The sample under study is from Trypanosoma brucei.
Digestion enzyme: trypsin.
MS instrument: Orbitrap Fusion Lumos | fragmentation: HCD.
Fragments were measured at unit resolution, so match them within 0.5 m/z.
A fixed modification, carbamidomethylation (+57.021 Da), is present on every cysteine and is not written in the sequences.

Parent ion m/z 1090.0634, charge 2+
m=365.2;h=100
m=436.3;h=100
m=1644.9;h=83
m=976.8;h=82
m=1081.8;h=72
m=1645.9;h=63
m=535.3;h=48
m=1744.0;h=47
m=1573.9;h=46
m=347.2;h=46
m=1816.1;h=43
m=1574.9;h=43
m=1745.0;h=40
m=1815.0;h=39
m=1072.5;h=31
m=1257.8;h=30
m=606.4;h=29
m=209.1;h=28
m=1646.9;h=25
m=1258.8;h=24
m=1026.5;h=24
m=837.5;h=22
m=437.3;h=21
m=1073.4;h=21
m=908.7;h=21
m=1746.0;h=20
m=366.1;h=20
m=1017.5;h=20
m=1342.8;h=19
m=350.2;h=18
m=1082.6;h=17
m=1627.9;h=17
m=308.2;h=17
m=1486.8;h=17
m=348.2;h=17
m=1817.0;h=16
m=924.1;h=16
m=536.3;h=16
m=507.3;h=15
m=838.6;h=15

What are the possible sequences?
  NLHAVASNDTYRPGVHNVSK: 99%

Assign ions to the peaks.
347.2 b3-H2O
365.2 b3
366.1 b3 iso1
436.3 b4
437.3 b4 iso1
507.3 a5
535.3 b5
536.3 b5 iso1
606.4 b6
837.5 y8
838.6 y8 iso1
924.1 b17(2+)
976.8 y18(2+)
1257.8 y11
1258.8 y11 iso1
1342.8 b12
1486.8 y13
1573.9 y14
1574.9 y14 iso1
1627.9 y15-NH3
1644.9 y15
1645.9 y15 iso1
1744.0 y16
1745.0 y16 iso1
1815.0 y17
1816.1 y17 iso1

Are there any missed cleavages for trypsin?
There are none.